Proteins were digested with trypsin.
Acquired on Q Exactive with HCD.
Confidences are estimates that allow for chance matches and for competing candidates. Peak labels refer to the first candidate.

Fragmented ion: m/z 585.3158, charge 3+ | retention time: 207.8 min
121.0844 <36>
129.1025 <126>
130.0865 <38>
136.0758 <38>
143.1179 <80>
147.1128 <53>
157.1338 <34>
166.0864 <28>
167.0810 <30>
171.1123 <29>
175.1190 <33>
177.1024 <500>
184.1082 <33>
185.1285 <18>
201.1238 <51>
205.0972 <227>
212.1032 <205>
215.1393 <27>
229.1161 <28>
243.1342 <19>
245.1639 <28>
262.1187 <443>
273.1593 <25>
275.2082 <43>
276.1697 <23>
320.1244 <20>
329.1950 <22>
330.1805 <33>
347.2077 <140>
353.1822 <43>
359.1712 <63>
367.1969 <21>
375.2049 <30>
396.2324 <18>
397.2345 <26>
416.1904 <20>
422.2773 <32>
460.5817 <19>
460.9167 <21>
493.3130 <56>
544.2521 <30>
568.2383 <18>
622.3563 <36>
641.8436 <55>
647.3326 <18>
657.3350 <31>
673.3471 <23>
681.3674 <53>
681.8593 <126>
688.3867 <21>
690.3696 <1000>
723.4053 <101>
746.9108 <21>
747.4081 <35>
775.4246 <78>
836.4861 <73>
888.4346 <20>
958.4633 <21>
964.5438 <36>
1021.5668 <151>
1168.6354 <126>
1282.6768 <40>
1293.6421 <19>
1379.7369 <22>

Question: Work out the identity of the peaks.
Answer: 147.11 -> y_1, 275.21 -> y_2, 422.28 -> y_3, 493.31 -> y_4, 622.36 -> y_5, 723.41 -> y_6, 836.49 -> y_7, 964.54 -> y_8, 1021.57 -> y_9, 1168.64 -> y_10, 1282.68 -> y_11, 641.84 -> y_11^2, 1379.74 -> y_12, 690.37 -> y_12^2, 746.91 -> y_13^2, 775.42 -> y_14^2, 205.10 -> b_2, 262.12 -> b_3, 375.20 -> b_4, 129.10 -> y_1-H2O, 130.09 -> y_1-NH3, 681.37 -> y_12-H2O^2, 681.86 -> y_12-NH3^2, 177.10 -> a_2, 347.21 -> a_4, 143.12 -> int GL-CO, 171.11 -> int GL, 184.11 -> int PN-CO, 212.10 -> int PN, 215.14 -> int LT, 276.17 -> int FK, 359.17 -> int PNF, 416.19 -> int PNFG, 544.25 -> int PNFGQ, 657.34 -> int PNFGQL, 747.41 -> y_13^2 iso1

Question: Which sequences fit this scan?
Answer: GFGLPNFGQLTEAFKK
Match probability: 0.99